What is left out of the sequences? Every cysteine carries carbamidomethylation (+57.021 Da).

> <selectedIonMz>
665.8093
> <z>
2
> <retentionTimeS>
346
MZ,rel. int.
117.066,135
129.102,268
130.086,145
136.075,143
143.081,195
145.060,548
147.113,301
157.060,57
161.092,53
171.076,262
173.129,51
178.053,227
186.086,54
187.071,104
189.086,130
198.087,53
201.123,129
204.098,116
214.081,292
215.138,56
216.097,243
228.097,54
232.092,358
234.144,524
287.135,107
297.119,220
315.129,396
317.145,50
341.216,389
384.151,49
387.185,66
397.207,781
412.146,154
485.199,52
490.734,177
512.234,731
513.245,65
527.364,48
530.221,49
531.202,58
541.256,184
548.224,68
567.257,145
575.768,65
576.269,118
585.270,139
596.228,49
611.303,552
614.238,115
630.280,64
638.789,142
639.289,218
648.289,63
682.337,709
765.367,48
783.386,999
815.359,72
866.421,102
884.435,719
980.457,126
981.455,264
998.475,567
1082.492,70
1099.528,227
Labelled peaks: y1+ +K = 147.113 | y2+ +S = 234.144 | y3+ +Y = 397.207 | y4+ +D = 512.234 | y5+ +V = 611.303 | y6+ +A = 682.337 | y7+ +T = 783.386 | y8+ +T = 884.435 | y9+ +N = 998.475 | y10+ +T = 1099.528 | b2+ +SG = 145.060 | b3+ +S = 232.092 | b6+ +TNT = 548.224 | y1-H2O+ = 129.102 | y1-NH3+ = 130.086 | y8-H2O+ = 866.421 | y9-H2O+ = 980.457 | y9-NH3+ = 981.455 | y9-H2O++ = 490.734 | y10-NH3+ = 1082.492 | y10-H2O++ = 541.256 | y11-NH3++ = 585.270 | b3-H2O+ = 214.081 | b4-H2O+ = 315.129 | b6-H2O+ = 530.221 | b6-NH3+ = 531.202 | a2+ = 117.066 | a3+ = 204.098 | internal ST-CO = 161.092 | internal ST-H2O = 171.076 | internal ST = 189.086 | internal TN-H2O = 198.087 | internal TN = 216.097 | internal TNT = 317.145 | internal TAVD = 387.185 | imm(Y) = 136.075
Candidate sequences:
- SGSTNTTAVDYSK [0.99]
Precursor mass error: -0.6 ppm
Measured neutral mass: 1329.604 Da
Order taken from the database: S1-G2

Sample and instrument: The study covers Dictyostelium discoideum and Salmonella enterica subsp. enterica serovar Typhimurium str. 14028S. The study asks how the Salmonella Typhimurium effectors SopB and SifA remodel the Salmonella-containing vacuole in the amoeba Dictyostelium discoideum. Fractions enriched in the vacuoles were isolated from amoebae infected with wild-type, sopB or sifA bacteria and analysed by gel-fractionated shotgun proteomics. Recorded for this sample: fraction: gel slice 3. The proteins had been digested by trypsin. Instrument: Q Exactive (fragmentation by HCD).